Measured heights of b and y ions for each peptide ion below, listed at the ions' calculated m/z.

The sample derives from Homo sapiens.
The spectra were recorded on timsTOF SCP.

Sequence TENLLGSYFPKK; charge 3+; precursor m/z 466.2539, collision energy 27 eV
231.098	51	b2
275.208	53	y2
341.700	30	y5++
345.140	52	b3
372.261	66	y3
458.225	100	b4
470.269	49	y8++
519.329	62	y4
571.309	19	b5
583.832	70	y10++
628.330	25	b6
648.353	37	y11++
682.392	46	y5
715.362	27	b7
769.424	61	y6
826.446	54	y7
939.530	32	y8
1052.614	33	y9

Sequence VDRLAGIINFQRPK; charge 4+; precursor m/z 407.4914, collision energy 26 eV
264.666	100	y4++
400.267	51	y3
528.325	36	y4
536.817	81	y9++
612.346	68	b6
675.394	42	y5
789.437	70	y6
902.521	55	y7

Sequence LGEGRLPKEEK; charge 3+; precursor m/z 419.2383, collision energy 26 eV
276.155	35	y2
405.198	31	y3
426.259	4	b8++
478.780	33	y8++
490.780	55	b9++
513.278	33	b5
533.293	41	y4
543.301	27	y9++
571.812	100	y10++
626.362	38	b6
630.346	22	y5
723.415	7	b7
743.430	37	y6
956.552	17	y8

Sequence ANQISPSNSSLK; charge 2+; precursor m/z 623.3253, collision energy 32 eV
314.146	74	b3
427.230	46	b4
434.261	73	y4
732.389	73	y7
819.421	100	y8
932.505	89	y9

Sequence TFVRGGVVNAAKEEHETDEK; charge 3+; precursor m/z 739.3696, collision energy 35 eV
276.155	17	y2
311.140	5	y5++
492.230	41	y4
501.280	100	b10++
508.712	89	y8++
572.759	69	y9++
600.846	77	b12++
618.336	28	b6
621.273	28	y5
643.797	76	y11++
665.367	53	b13++
717.404	28	b7
750.352	63	y13++
758.332	51	y6
862.939	53	b16++
930.516	44	b9
970.977	41	b18++
1016.417	31	y8
1058.027	5	y19++
1072.590	42	b11

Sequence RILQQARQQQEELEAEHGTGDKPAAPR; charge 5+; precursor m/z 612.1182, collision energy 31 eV
256.153	72	y5++
343.209	68	y3
355.719	100	b6++
383.277	47	b3
414.246	55	y4
433.770	56	b7++
456.749	64	y9++
485.259	68	y10++
511.299	63	y5
511.335	42	b4
553.789	64	y11++
561.828	76	b9++
625.857	56	b10++
639.394	34	y6
653.829	67	y13++
690.379	59	b11++
718.350	63	y14++
754.900	28	b12++
774.892	47	y15++
811.442	65	y8
839.413	52	y16++
875.963	54	b14++
911.482	42	b15++
912.490	27	y9
969.511	5	y10
976.003	37	b16++
1106.570	50	y11

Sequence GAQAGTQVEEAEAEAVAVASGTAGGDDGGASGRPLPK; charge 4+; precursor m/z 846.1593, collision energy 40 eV
244.166	79	y2
257.124	7	b3
328.162	49	b4
385.183	66	b5
413.251	7	y8++
470.272	71	y10++
585.299	57	y12++
642.321	73	y14++
677.839	62	y15++
713.358	32	b8
800.390	100	y18++
835.908	59	y19++
842.400	46	b9
920.961	71	y21++
939.537	47	y10
970.495	58	y22++
1171.523	74	b12

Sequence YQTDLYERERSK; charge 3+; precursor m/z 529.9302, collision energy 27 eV
292.129	61	b2
338.198	55	y5++
390.246	42	y3
484.251	69	y7++
508.204	41	b4
519.289	5	y4
540.793	100	y8++
598.307	42	y9++
648.831	56	y10++
712.860	82	y11++

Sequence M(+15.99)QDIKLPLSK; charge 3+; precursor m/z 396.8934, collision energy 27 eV
234.145	77	y2
343.234	62	y6++
347.229	42	y3
391.128	82	b3
399.776	5	y7++
444.282	100	y4
504.212	46	b4
557.366	64	y5
685.461	36	y6

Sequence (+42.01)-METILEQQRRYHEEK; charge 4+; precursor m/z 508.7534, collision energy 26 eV
276.155	41	y2
404.149	62	b3
509.265	56	y7++
637.323	56	y9++
701.845	100	y10++
705.320	67	y5
758.387	46	y11++
814.404	44	b12++
814.929	59	y12++
865.453	73	y13++
929.974	13	y14++
1327.679	5	b10

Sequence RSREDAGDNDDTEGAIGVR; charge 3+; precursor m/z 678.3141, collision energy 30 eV
444.202	100	b8++
558.737	67	b10++
572.352	72	y6
701.394	54	y7
802.442	60	y8
929.912	75	b18++
1146.539	50	y11
1318.587	7	y13

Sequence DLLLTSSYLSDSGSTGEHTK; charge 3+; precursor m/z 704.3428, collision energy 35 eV
229.118	53	b2
248.160	21	y2
342.202	76	b3
385.219	23	y3
408.696	30	y8++
452.212	45	y9++
455.286	17	b4
509.725	23	y10++
514.262	16	y4
553.241	19	y11++
556.334	26	b5
571.283	65	y5
609.784	29	y12++
672.331	32	y6
691.315	22	y13++
734.831	63	y14++
759.363	14	y7
778.347	53	y15++
816.385	20	y8
828.871	100	y16++
885.413	31	y17++
903.417	25	y9
941.955	19	y18++
1006.546	3	b9
1018.444	13	y10
1105.476	45	y11
1218.560	20	y12
1555.687	21	y15

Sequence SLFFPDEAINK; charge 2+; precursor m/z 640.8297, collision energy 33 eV
261.156	100	y2
348.192	63	b3
374.240	47	y3
445.277	57	y4
495.260	50	b4
574.320	32	y5
689.346	36	y6
786.399	95	y7
933.468	39	y8
1080.536	69	y9

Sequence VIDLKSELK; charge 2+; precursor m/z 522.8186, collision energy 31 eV
260.197	55	y2
328.187	100	b3
389.239	44	y3
476.271	84	y4
569.366	61	b5
604.366	72	y5
656.398	86	b6
717.451	55	y6
832.477	66	y7
945.562	36	y8